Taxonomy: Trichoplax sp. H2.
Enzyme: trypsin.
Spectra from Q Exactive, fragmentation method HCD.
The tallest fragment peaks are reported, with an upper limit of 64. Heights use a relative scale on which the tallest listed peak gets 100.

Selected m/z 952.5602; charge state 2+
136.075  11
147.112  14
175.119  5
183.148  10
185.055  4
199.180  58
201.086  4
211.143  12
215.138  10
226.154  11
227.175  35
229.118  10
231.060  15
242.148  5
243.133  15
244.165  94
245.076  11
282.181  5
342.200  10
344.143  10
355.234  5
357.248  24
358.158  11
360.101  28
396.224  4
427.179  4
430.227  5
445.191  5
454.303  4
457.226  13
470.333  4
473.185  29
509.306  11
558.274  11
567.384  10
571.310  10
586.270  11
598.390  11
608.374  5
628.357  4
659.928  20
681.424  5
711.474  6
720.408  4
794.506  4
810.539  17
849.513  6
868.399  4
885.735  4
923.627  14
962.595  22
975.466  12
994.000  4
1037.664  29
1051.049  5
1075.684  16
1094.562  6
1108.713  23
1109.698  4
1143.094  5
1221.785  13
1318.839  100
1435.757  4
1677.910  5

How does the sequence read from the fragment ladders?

The precursor appears at m/z 952.5602 with charge 2+; its neutral mass is 1903.106 Da.

y-ion ladder, read starting at the C-terminus, from H2O plus a proton (19.018):
y1 147.112: +128.094 = K
y2 244.165: +97.053 = P
y3 357.248: +113.083 = L/I
y4 470.333: +113.085 = L/I
y5 598.390: +128.057 = Q
y6 711.474: +113.084 = L/I
y7 810.539: +99.065 = V
y8 923.627: +113.088 = L/I
y9 1037.664: +114.037 = N
y10 1108.713: +71.049 = A
y11 1221.785: +113.072 = L/I
y12 1318.839: +97.054 = P
Delta (MH+ - last y): 585.27 = a gap, not read here

From the N-terminus, the b series, with one proton (1.007) as its origin:
b2 227.175: +226.168 = perhaps L/I + L/I
b3 342.200: +115.025 = D
b4 457.226: +115.026 = D
b5 586.270: +129.044 = E
b 1094.562: +508.292 = a gap, not read here

The steps fix <226.168>DDEPLANLVLQLLPK, where a mass stands for residues that they leave open. Read L as L or I.

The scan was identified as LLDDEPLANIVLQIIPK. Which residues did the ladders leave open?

LL weighs 226.168, for the gap of 226.168.
The peptide's calculated mass is 1903.103 Da.

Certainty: 99%
Assignments:
m/z 147.112: y1
m/z 183.148: internal-PL-CO
m/z 199.180: a2
m/z 211.143: internal-PL
m/z 226.154: y2-H2O
m/z 227.175: b2
m/z 229.118: internal-LD
m/z 231.060: internal-DD
m/z 242.148: internal-LQ
m/z 244.165: y2
m/z 245.076: internal-DE
m/z 282.181: internal-PLA
m/z 342.200: b3
m/z 344.143: internal-LDD
m/z 355.234: internal-LQI
m/z 357.248: y3
m/z 360.101: internal-DDE
m/z 396.224: internal-PLAN
m/z 454.303: internal-IVLQ
m/z 457.226: b4
m/z 470.333: y4
m/z 473.185: internal-LDDE
m/z 509.306: internal-PLANI
m/z 558.274: a5
m/z 586.270: b5
m/z 598.390: y5
m/z 608.374: internal-PLANIV
m/z 659.928: y12²⁺
m/z 711.474: y6
m/z 810.539: y7
m/z 923.627: y8
m/z 1037.664: y9
m/z 1094.562: b10
m/z 1108.713: y10
m/z 1221.785: y11
m/z 1318.839: y12